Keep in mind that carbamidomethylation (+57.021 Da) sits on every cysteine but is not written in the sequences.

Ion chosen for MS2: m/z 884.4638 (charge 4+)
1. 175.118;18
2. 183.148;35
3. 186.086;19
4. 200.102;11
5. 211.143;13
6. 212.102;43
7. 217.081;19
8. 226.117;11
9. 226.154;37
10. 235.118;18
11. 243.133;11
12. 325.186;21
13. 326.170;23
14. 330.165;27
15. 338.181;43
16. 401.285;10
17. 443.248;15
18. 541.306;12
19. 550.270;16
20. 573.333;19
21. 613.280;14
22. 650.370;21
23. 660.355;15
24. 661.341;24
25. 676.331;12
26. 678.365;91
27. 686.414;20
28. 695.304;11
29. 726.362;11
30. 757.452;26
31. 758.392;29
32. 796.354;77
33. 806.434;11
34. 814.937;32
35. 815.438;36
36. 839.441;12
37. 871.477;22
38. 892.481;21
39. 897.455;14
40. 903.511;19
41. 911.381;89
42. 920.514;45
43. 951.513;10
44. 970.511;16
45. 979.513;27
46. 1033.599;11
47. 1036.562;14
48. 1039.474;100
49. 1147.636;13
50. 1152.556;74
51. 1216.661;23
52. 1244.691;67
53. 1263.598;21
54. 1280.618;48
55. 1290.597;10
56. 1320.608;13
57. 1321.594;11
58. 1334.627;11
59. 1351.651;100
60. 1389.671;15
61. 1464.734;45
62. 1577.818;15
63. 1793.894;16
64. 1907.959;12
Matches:
1. KNQGLHPKPIDSAELLSEIIAQIKDTNNEYR [secure, 99%]
Modifications: none | Molecular formula: C154H252N44O51 | Calculated mass: 3533.8478 Da | Bond coverage: 17 of 30 | Protein match: Aconitase (Fjoh_1951, A5FII7) | Protein positions: 15-45 | Stretches of unproven order: K1-L5, P7-K8, P9-E14, S17-E18, N27-E29
Marked peaks: y1 175.118, internal PI-CO 183.148, internal QG 186.086, internal AQ 200.102, internal PI 211.143, internal SE 217.081, b2-NH3 226.117, internal PK 226.154, internal HP 235.118, internal EL 243.133, internal PID 326.170, internal LSE 330.165, y2 338.181, internal ELLS 443.248, b5 541.306, internal PIDSAE 613.280, a6 650.370, b6-H2O 660.355, b6-NH3 661.341, y11++ 676.331, b6 678.365, y5 695.304, b14++ 758.392, y6 796.354, b15++ 814.937, b15++ isotope 815.438, b16++ 871.477, y15++ 897.455, b8 903.511, y7 911.381, b18-H2O++ 970.511, b18++ 979.513, y8 1039.474, y9 1152.556, y10-NH3 1263.598, y10 1280.618, y11-NH3 1334.627, y11 1351.651, y12 1464.734, y13 1577.818, y15 1793.894

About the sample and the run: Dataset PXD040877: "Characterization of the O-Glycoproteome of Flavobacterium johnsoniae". organism=Flavobacterium johnsoniae UW101. Sample details: strain: UW101; material: soluble fraction; extract: SDS-PAGE gel bands, trypsin digest. Proteins were cut into peptides with trypsin. The spectra were recorded on Orbitrap Fusion Lumos.